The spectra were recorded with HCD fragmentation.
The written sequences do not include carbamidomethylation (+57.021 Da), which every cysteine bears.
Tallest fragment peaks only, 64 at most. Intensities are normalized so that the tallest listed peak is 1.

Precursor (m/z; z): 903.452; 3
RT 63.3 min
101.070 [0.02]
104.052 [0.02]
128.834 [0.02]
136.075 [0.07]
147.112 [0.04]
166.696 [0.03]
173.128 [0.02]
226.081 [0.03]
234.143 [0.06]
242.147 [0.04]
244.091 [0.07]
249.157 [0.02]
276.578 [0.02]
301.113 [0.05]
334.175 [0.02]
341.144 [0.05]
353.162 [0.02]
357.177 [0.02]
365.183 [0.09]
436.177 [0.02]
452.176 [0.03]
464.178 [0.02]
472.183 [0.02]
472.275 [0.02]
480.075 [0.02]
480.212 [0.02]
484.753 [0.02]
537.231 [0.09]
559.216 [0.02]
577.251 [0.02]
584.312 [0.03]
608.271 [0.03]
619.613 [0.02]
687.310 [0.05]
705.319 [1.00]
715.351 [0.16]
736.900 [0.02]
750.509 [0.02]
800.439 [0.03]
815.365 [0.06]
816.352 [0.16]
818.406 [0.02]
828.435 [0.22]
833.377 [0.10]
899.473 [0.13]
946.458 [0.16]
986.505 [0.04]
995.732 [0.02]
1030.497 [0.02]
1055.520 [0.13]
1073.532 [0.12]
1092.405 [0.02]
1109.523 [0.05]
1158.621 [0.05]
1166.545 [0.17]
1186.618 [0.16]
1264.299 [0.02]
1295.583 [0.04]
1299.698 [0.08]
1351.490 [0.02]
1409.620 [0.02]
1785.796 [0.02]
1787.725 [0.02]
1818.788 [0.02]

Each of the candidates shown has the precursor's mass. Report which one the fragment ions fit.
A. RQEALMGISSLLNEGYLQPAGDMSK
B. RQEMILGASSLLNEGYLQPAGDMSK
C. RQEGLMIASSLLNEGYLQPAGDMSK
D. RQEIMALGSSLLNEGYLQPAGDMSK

RQEGLMIASSLLNEGYLQPAGDMSK, choice C. Matches (b and y ions) = 20 for A, 21 for B, 23 for C and 20 for D.

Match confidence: very strong, 99%
Peak labels:
imm(Q)	101.070
imm(M)	104.052
imm(Y)	136.075
y1	147.112
internal NE-H2O	226.081
y2	234.143
internal LQ	242.147
internal NE	244.091
internal NEG	301.113
internal GYL	334.175
internal PAGD	341.144
y7++	353.162
internal LNE	357.177
y3	365.183
internal NEGY	464.178
internal PAGDM	472.183
y4	480.212
b9-H2O++	484.753
y5	537.231
internal PAGDMS	559.216
b5	584.312
y6	608.271
y7-H2O	687.310
y7	705.319
b6	715.351
a7	800.439
y8-H2O	815.365
y8-NH3	816.352
y15++	818.406
b7	828.435
y8	833.377
b8	899.473
y9	946.458
b9	986.505
b10-H2O	1055.520
b10	1073.532
y10	1109.523
a11	1158.621
y11	1166.545
b11	1186.618
y12	1295.583
b12	1299.698
y13	1409.620